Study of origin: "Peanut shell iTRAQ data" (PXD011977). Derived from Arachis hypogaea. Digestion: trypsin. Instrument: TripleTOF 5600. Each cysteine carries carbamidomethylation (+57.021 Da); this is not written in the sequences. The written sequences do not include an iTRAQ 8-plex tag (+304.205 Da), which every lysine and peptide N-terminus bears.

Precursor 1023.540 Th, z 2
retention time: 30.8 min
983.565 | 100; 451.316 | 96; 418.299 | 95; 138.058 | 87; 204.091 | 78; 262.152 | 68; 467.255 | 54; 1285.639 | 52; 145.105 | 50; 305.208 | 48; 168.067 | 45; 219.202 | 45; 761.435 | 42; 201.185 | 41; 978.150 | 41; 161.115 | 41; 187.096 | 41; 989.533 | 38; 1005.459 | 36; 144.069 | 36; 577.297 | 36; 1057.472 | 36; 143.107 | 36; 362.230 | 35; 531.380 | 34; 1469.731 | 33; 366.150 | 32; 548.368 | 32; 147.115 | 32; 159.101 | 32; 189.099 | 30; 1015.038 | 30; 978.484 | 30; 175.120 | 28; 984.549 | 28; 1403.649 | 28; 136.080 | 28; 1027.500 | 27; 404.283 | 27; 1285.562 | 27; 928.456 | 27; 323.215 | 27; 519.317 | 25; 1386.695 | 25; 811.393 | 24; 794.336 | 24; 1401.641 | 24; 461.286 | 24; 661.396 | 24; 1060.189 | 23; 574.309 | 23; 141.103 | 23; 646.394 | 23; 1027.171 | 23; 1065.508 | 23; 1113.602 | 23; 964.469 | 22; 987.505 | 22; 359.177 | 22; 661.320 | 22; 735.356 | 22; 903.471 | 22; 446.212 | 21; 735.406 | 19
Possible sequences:
1) LIDDLDEHVDVTDSR: 0.99
Mods: only the fixed ones
Theoretical neutral mass: 2045.0220 Da
Protein's organism: Arachis hypogaea
Neutral mass: 2045.065 Da
Annotation: 175.12 is y1 | 262.15 is y2 | 418.30 is b1 | 531.38 is b2 | 577.30 is y5 | 761.44 is b4 | 928.46 is y8 | 989.53 is b6 | 1057.47 is y9 | 1469.73 is b10